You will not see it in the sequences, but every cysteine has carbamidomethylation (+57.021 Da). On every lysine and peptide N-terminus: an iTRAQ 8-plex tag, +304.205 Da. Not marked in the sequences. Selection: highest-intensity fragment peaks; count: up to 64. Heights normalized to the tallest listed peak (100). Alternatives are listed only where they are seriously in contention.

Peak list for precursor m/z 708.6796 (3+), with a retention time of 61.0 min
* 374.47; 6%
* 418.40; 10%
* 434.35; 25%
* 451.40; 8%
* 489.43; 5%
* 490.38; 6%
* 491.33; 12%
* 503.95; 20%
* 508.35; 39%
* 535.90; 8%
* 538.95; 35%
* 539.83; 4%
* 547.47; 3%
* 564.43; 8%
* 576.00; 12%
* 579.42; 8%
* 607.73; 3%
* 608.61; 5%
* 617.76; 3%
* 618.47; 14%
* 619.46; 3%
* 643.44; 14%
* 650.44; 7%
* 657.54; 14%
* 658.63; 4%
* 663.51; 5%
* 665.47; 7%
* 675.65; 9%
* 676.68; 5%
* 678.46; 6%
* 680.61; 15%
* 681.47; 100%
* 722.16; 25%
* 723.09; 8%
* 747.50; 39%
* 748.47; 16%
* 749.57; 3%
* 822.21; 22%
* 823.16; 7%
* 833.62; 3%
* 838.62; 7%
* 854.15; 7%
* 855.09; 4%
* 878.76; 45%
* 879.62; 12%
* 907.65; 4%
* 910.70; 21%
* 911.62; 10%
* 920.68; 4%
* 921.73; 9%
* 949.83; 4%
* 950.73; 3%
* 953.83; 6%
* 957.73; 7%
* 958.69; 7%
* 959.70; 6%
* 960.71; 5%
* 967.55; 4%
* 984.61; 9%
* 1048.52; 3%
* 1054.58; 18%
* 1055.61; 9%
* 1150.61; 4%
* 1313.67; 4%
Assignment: LAEM(ox)PADSGYPAYLGAR + a sodium ion in place of a proton (+21.982 Da) (site open)
Confidence: 75%
Lower-ranked matches: LAEMP(ox)ADSGYPAYLGAR and a sodium ion in place of a proton (+21.982 Da), position not fixed by the fragments - 10%
The doubt is over which residue is modified.
Protein match: V-type proton ATPase catalytic subunit A (Atp6v1a, A0A1W2Q641)
Matched peaks, assuming the first:
418.40	b1
489.43	b2
535.90	b7²⁺
579.42	y5
618.47	b3
619.46	b3 M+1
650.44	y6
680.61	y13²⁺ or b10-H2O²⁺
747.50	y7
748.47	y7 M+1
854.15	y16²⁺
910.70	y8
967.55	y9
1054.58	y10
1055.61	y10 M+1

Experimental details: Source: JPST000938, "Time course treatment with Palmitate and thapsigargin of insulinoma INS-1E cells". Sample origin: Rattus rattus. Proteins digested, iTRAQ 8-plex labelled, pooled, fractionated by liquid chromatography (fractions each run separately), analysed by LC-MS/MS on LTQ Orbitrap Velos. The peptides come from proteins digested with trypsin. For these measurements the instrument was LTQ Orbitrap Velos and fragmentation was done by CID. Fragments were measured at unit resolution, so match them within 0.5 m/z.